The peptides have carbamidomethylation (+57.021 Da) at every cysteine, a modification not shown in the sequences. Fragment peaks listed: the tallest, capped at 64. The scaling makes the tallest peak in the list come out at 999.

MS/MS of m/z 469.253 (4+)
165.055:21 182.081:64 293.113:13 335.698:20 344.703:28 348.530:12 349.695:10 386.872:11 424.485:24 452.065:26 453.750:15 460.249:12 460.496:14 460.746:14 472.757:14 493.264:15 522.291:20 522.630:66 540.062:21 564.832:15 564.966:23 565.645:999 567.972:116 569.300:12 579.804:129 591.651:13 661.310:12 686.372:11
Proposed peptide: TATKNSLDVARASGAKHF (fairly high)
Modifications: none
Elemental formula: C80H132N26O26
Calculated monoisotopic mass: 1872.9806 Da
Explained intensity: 19%
Bond coverage: 5 of 17
Measured neutral mass: 1872.983 Da
Residues the ladder does not order: T3-L7, A10-F18
Ions assigned:
579.804,y11++
567.972,y16+++
522.291,y10++
472.757,y9++
591.651,y17+++
348.530,y10+++
386.872,y11+++
349.695,b7-H2O++

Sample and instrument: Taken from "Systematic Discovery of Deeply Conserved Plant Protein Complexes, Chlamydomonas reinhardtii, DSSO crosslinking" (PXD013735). Derived from Chlamydomonas reinhardtii. Proteins were digested with chymotrypsin. Spectra from Orbitrap Fusion Lumos, fragmentation method CID.